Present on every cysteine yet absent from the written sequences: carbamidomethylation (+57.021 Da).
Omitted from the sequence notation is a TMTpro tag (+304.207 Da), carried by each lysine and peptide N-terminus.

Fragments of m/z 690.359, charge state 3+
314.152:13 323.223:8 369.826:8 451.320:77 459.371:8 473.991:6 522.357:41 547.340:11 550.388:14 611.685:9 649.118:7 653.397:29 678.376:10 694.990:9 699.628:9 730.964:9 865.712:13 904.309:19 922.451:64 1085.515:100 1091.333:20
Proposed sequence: LEMEDYPSFMAK [high, 99%]
Modified residues: only the fixed ones
Molecular formula: C81[13C]14H147N15[15N]4O27S2
Calculated mass: 2068.0506 Da
Intensity explained: 69%
Backbone bonds with an ion: 7 of 11
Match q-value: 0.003
From protein: Protein AATF (AATF, Q9NY61)
Location: 343-354
Organism: Homo sapiens
Neutral mass: 2068.055 Da
Residues whose order the peaks leave open: L1-E2, E4-D5, P7-F9
Marked peaks: y1 (451.320); y2 (522.357); b2 (547.340); y3 (653.397); b3 (678.376); b5 (922.451); b6 (1085.515)

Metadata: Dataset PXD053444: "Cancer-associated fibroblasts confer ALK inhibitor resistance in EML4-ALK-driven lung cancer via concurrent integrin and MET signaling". In terms of species, the sample is from Homo sapiens. Urea lysis, reduction/alkylation, Lys-C digestion, TMTpro 16-plex labelling, pooling, high-pH reversed-phase fractionation into 24 concatenated fractions; nanoLC C18 120-min gradient, Q Exactive HF-X, top-20 DDA. Recorded for this sample: run type: fraction series; extract: whole proteome (no phospho-enrichment); tmt channels: vehicle (DMSO) or ALK inhibitor (AL1), monoculture or coculture with fibroblasts, 4 replicates each; fraction: 16.